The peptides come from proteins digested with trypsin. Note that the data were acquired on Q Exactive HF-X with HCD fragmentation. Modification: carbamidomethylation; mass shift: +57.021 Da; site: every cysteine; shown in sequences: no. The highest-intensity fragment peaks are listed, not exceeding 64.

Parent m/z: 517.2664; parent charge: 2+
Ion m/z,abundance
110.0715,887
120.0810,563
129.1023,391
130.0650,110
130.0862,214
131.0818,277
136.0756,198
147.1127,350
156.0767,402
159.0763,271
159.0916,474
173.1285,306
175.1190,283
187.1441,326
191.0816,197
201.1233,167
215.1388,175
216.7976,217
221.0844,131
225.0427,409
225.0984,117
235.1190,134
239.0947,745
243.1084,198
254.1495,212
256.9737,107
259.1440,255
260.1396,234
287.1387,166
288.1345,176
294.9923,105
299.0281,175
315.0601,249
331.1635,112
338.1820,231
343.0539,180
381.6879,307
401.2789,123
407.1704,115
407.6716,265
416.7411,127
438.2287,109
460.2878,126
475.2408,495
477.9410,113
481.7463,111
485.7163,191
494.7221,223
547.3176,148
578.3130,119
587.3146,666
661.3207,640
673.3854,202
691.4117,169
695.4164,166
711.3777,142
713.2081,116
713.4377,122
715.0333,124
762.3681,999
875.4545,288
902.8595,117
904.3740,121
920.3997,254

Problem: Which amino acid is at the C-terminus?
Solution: R, arginine.

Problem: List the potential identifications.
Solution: {"ASITWHYR": "almost certain"}

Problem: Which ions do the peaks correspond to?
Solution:
ion	m/z
H immonium	110.0715
a2	131.0818
Y immonium	136.0756
b2	159.0763
W immonium	159.0916
y1	175.1190
b3-H2O	254.1495
y4^2	331.1635
y2	338.1820
y5^2	381.6879
y6^2	438.2287
y3	475.2408
y7^2	481.7463
y4	661.3207
y5	762.3681
y6	875.4545

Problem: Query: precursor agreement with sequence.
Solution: Error +4.0 ppm vs. calculated m/z 517.2643.

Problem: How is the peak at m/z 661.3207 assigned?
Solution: m/z 661.3207 = y4; the last 4 residues (WHYR), charge 1+.

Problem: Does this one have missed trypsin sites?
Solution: Count: 0.

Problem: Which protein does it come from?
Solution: Trehalose 6-phosphate phosphatase (A0A0F7SS07), residues 734 to 741.